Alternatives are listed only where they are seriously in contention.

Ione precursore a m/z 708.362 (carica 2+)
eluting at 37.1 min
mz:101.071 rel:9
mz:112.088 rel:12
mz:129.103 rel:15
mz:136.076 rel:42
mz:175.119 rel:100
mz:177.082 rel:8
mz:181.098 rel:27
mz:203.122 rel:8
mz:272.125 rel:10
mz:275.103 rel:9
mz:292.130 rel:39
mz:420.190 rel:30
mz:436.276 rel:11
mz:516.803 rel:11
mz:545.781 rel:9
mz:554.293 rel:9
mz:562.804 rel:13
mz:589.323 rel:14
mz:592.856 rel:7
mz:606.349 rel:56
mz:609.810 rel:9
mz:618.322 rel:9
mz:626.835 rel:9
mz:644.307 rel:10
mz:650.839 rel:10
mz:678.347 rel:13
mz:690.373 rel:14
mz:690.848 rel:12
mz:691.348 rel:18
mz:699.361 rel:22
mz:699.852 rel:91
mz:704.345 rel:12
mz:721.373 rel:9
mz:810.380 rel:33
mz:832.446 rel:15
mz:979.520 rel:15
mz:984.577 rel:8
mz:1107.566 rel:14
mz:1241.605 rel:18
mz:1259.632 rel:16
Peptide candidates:
  YQQFKDFQRR	high
PTMs: none
Share of listed intensity explained: 73%
Bonds covered: 6 of 9
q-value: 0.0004
Observed mass: 1414.709 Da
Stretches of unproven order: F4-K5, F7-R9
What each peak is: y1 at 175.12, prec-NH3^2+ at 699.85, y4 at 606.35, imm Y at 136.08, b2 at 292.13, b6 at 810.38, b3 at 420.19, prec-H2O^2+ at 699.36, b9 at 1241.61, y6-NH3 at 832.45, y7-NH3 at 979.52, y8-NH3 at 1107.57, y4-NH3 at 589.32, y8^2+ at 562.80, imm R-NH3 at 112.09, y5-NH3 at 704.35, imm Q at 101.07, y9-NH3^2+ at 618.32, y8-NH3^2+ at 554.29, y5 at 721.37, y9^2+ at 626.84, b2-NH3 at 275.10

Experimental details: The origin of the sample is Homo sapiens. The sample: strain: U2OS; material: cells (histone gel bands from total extract). The digest was prepared with trypsin. Instrument: Q Exactive HF, HCD.